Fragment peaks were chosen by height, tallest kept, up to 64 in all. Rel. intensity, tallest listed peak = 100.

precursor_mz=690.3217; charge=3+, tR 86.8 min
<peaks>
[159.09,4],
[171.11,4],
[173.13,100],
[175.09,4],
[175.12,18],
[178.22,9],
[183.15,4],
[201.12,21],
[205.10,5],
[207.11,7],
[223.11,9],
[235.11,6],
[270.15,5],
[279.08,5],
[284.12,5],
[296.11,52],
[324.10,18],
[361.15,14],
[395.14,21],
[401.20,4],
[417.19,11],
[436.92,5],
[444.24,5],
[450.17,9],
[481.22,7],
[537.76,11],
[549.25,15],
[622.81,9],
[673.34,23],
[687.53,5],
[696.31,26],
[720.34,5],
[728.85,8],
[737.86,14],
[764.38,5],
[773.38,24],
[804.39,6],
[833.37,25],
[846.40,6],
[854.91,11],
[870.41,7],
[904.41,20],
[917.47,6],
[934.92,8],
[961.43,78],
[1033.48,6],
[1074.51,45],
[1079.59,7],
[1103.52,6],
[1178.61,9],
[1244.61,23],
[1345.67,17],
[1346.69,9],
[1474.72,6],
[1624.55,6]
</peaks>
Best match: SIC[Carbamidomethyl]YAETGLLGAHFVC[Carbamidomethyl]DR [firm]
Chemical formula: C89H137N25O28S2; Calculated mass: 2067.9506 Da; Explained intensity: 83%; Bonds covered: 14 of 17; Source protein: Cytochrome b-c1 complex subunit 1, mitochondrial (UQCRC1, P31930); Protein's organism: Homo sapiens
Explained peaks: 171.11 = internal GL | 173.13 = a2 | 175.12 = y1 | 201.12 = b2 | 207.11 = internal YA-CO | 235.11 = internal YA | 296.11 = internal C[Carbamidomethyl]Y-CO | 324.10 = internal C[Carbamidomethyl]Y | 361.15 = b3 | 395.14 = internal C[Carbamidomethyl]YA | 401.20 = internal ETGL | 417.19 = y6^2 | 450.17 = y3 | 481.22 = y8^2 | 537.76 = y9^2 | 549.25 = y4 | 622.81 = y11^2 | 673.34 = y12^2 | 696.31 = y5 | 728.85 = y13-H2O^2 | 737.86 = y13^2 | 773.38 = y14^2 | 833.37 = y6 | 846.40 = y15-NH3^2 | 854.91 = y15^2 | 904.41 = y7 | 934.92 = y16^2 | 961.43 = y8 | 1074.51 = y9 | 1244.61 = y11 | 1345.67 = y12 | 1474.72 = y13

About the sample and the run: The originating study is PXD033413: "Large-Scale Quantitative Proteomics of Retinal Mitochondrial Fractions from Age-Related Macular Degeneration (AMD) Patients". The sample is from Homo sapiens. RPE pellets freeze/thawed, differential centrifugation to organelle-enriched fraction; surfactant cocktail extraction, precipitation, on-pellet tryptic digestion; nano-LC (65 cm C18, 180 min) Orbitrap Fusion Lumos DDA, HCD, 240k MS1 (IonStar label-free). Sample details: material: retinal pigment epithelium, organelle-enriched fraction; clinical group: early AMD (Minnesota Grading System stage 2). Proteins were cut into peptides with trypsin. The instrument used was Orbitrap Fusion Lumos.